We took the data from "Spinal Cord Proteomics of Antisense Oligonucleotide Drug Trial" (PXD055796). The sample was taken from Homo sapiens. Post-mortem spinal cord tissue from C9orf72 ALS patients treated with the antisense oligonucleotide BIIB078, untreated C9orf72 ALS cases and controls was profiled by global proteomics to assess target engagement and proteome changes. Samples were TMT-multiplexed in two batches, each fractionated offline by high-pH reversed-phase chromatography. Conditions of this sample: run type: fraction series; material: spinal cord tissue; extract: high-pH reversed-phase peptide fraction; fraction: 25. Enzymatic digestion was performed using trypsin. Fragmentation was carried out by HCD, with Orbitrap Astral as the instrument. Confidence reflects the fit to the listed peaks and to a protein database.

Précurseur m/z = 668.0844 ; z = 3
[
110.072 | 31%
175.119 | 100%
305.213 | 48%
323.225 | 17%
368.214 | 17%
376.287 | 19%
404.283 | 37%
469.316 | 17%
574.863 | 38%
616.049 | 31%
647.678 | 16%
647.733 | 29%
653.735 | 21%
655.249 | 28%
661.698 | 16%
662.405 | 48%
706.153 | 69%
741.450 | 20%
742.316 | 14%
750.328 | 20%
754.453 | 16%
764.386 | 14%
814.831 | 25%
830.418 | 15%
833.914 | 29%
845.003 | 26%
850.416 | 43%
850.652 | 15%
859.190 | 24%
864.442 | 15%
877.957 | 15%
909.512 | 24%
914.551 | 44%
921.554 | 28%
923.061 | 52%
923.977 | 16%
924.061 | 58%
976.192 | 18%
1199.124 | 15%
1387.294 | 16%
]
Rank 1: [TMTpro]-VTK[TMTpro]PNIPEAIRR, probability 0.90
PTMs: a TMTpro tag on the N-terminus and a TMTpro tag on K3
Calculated mass: 2001.2344 Da
Precursor mass error: -1.5 ppm
Intensity explained: 32%
Backbone bonds with an ion: 5 of 11
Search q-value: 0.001
Protein: Erlin-2 (ERLIN2, O94905)
Protein positions: 170-181
Organism: Homo sapiens
Order not fixed by the main ion series: T2-K3, P4-N5, P7-R11
Matched peaks: 175.12 y1+; 305.21 tag ion; 376.29 a1+; 404.28 b1+; 469.32 b3++; 574.86 b5++; 662.41 prec-NH3+++; 741.45 y6+; 914.55 b11++